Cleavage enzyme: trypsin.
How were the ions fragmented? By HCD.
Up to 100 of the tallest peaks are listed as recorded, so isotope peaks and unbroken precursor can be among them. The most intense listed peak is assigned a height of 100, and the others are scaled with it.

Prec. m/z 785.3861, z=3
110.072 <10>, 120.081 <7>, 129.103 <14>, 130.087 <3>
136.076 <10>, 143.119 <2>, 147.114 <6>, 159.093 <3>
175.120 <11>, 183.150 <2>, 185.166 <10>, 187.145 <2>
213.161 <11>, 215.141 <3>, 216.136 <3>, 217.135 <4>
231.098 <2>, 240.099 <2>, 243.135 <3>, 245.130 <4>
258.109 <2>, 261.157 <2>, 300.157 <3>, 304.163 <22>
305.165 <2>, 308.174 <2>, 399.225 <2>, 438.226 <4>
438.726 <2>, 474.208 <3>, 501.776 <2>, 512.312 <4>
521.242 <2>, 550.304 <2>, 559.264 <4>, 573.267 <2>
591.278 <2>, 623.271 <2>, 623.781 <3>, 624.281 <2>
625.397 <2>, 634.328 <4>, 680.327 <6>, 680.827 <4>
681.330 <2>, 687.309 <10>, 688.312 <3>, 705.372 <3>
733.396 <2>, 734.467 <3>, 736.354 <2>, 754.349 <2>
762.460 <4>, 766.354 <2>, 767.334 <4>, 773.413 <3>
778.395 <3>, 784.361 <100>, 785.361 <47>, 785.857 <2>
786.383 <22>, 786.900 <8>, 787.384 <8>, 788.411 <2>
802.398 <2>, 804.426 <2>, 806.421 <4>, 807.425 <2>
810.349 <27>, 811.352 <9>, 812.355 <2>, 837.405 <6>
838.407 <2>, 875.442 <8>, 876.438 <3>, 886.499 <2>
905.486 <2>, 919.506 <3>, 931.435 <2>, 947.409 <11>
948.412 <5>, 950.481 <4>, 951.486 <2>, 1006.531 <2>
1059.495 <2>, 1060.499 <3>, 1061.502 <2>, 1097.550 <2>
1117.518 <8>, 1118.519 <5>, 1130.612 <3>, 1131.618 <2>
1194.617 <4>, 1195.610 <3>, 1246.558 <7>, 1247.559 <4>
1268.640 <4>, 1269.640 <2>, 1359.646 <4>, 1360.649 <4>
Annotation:
y1 +K 147.114
y5 623.271
y6 +L 736.354
y7 +T 837.405
y8 +L 950.481
y9 +F 1097.550
y10 +P 1194.617
b2 +SK 216.136
b7 802.398
b8 +E 931.435
b9 +Q 1059.495
y1-H2O 129.103
y1-NH3 130.087
y10-CH4SO 1130.612
b9-H2O 2+ 521.242
immonium F 120.081
y7 iso1 838.407
y8 iso1 951.486
y10-CH4SO iso1 1131.618
y10 iso1 1195.610
Top hit: SKSELEQEQTPFLTLDM(ox)VDK
Chance of being right: 90%
Mods: oxidation on M17; Molecular formula: C101H164N24O38S; Calculated monoisotopic mass: 2353.1359 Da; Intensity explained: 13%; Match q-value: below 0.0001; Precursor neutral mass: 2353.136 Da